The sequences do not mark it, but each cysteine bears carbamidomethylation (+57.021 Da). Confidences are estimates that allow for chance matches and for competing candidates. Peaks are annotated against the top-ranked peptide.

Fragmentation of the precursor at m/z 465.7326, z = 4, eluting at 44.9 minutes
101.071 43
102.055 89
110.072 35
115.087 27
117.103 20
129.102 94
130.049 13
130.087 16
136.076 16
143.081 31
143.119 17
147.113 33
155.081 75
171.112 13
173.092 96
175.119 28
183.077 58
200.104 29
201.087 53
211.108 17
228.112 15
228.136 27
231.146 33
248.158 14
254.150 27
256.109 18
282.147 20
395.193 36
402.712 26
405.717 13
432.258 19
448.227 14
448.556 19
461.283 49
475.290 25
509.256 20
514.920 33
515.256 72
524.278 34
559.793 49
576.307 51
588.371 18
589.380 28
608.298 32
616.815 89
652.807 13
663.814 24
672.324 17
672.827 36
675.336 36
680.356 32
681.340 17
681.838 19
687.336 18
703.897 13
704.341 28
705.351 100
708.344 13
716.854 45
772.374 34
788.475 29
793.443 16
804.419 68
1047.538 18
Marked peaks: 147.113: y1; 461.283: y4; 231.146: y4 2+; 576.307: y5; 705.351: y6; 804.419: y7; 402.712: y7 2+; 1047.538: y9; 524.278: y9 2+; 559.793: y10 2+; 616.815: y11 2+; 681.340: y12 2+; 716.854: y13 2+; 201.087: b2; 129.102: y1-H2O; 130.087: y1-NH3; 687.336: y6-H2O; 608.298: y11-NH3 2+; 672.324: y12-H2O 2+; 672.827: y12-NH3 2+; 708.344: y13-NH3 2+; 772.374: y14-NH3 2+; 183.077: b2-H2O; 282.147: b3-H2O; 102.055: a1; 173.092: a2; 143.119: AV-CO internal; 171.112: AV internal; 200.104: QA internal; 228.136: VQ internal; 101.071: imm. Q; 681.838: y12 2+ 13C
Potential peptides:
#1 EAVQAENADKVEDASRK - 0.99
Modifications: none
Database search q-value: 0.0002
Protein: Putative N-terminal acetyltransferase 2 (NAT2, P37293)
Taxon: Saccharomyces cerevisiae
Residues whose order the peaks leave open: E1-A2, V3-Q4, D9-K10, A14-R16

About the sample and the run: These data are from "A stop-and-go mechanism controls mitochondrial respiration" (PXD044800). Sample source (organism): Saccharomyces cerevisiae. Recorded for this sample: material: mitochondria. Peptides were generated by digestion with trypsin. Which instrument? Orbitrap Exploris 480.